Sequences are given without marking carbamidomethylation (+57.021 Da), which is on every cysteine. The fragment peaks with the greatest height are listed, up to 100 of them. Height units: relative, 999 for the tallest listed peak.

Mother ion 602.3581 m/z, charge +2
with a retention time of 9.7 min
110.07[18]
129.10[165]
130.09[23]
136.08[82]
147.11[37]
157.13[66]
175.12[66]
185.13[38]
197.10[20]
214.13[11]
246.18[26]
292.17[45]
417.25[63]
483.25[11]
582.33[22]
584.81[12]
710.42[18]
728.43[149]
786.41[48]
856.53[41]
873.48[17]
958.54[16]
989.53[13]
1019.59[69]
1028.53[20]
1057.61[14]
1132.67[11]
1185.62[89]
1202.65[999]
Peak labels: 147.11: y(1); 246.18: y(2); 728.43: y(6); 856.53: y(7); 1019.59: y(8); 1132.67: y(9); 185.13: b(2); 958.54: b(8); 1057.61: b(9); 129.10: y(1)-H2O; 130.09: y(1)-NH3; 710.42: y(6)-H2O; 157.13: a(2); 483.25: int. PKQE; 582.33: int. PKQEV; 136.08: immonium Y
Peptide: ALYKPKQEVK, probability 0.99
Modified residues: none; Formula: C56H94N14O15; Mass error: -0.5 ppm; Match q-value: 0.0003; From protein: CD109 antigen (CD109, Q6YHK3); Residues: 138-147; Protein's organism: Homo sapiens

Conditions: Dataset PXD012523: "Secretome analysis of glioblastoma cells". The material is from Homo sapiens. Sample conditions: strain: LN308 glioblastoma cell line; material: conditioned medium (secretome); medium: serum-free DMEM; extract: ethanol-precipitated proteins, tryptic digest. Enzyme: trypsin. The measurements were made on Q Exactive.